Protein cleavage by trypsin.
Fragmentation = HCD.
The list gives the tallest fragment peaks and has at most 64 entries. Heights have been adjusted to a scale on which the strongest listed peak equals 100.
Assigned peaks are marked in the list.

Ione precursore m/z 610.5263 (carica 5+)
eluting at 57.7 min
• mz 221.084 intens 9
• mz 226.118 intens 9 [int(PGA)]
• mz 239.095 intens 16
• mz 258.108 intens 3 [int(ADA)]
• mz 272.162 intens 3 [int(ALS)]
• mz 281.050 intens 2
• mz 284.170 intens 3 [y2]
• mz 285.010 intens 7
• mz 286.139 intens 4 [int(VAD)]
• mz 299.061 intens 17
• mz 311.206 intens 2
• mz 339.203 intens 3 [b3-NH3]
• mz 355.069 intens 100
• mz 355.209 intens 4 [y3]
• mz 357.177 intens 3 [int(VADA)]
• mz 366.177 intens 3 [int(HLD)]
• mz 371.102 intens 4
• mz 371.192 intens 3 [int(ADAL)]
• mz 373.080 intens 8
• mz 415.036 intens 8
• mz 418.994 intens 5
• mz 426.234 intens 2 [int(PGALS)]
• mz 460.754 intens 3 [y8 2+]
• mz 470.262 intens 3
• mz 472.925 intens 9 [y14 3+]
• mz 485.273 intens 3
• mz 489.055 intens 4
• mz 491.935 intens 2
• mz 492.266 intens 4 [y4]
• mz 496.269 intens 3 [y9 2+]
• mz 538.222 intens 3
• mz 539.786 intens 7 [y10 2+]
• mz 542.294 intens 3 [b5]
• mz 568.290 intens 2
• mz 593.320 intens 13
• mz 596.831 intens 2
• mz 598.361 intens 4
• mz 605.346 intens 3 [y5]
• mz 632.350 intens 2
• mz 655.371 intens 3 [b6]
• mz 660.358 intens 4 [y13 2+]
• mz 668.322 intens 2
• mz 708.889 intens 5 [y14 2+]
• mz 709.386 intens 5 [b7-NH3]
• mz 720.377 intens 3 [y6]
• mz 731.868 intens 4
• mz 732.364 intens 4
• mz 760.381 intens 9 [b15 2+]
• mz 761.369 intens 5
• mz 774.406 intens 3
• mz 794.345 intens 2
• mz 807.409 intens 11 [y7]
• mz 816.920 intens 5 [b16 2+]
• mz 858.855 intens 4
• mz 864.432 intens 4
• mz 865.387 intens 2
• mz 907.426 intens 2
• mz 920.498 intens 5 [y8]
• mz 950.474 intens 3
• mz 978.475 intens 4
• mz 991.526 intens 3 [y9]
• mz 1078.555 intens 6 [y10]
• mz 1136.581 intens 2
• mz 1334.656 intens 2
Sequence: (cam)-KVADALANAAGHLDDLPGALSALSDLHAHK
Confidence: 0.70
Could also be: none found
Neutral mass: 3047.595 Da